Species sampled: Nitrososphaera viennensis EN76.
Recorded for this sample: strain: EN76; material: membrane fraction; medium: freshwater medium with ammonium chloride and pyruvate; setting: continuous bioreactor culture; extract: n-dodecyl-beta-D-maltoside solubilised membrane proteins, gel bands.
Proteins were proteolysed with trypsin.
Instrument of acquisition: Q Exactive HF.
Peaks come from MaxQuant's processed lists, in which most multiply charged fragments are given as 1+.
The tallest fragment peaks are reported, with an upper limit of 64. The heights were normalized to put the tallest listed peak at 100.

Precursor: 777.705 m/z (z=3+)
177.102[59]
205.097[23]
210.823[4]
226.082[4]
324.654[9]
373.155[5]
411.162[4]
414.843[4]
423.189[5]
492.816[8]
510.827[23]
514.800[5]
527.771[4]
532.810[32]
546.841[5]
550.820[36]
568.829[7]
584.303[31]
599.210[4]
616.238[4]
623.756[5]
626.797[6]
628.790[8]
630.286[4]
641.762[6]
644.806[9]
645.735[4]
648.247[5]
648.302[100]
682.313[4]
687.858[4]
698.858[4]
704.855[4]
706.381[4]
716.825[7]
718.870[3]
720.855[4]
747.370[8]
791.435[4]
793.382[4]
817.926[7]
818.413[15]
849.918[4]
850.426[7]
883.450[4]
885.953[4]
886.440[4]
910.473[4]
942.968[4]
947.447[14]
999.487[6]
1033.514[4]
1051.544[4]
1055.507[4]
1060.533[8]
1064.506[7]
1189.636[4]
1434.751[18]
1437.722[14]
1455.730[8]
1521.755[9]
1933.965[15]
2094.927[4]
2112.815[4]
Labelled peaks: 177.102: a2, 205.097: b2, 324.654: y5^2+, 373.155: int(PQM[+15.9949]), 423.189: y3, 584.303: y5-CH4SO, 616.238: b6-NH3, 630.286: y5-H2O, 648.302: y5, 747.370: y6, 793.382: y13^2+, 817.926: y14-CH4SO^2+, 818.413: y7, 849.918: y14^2+, 850.426: y14^2+ iso1, 883.450: y8-CH4SO, 947.447: y8, 999.487: y17^2+, 1060.533: y9, 1521.755: y13-CH4SO, 1933.965: y17-CH4SO
Best hit: GFENNALM[+15.9949]SYKIEAVPQM[+15.9949]EK
Estimated confidence: firm, 99%
Not ruled out: none close
Modifications: oxidation on M8 and oxidation on M18; Molecular formula: C101H159N25O34S2; Monoisotopic mass: 2330.0923 Da; Share of listed intensity explained: 53%; Backbone bonds with an ion: 10 of 19; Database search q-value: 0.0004; Observed mass: 2330.093 Da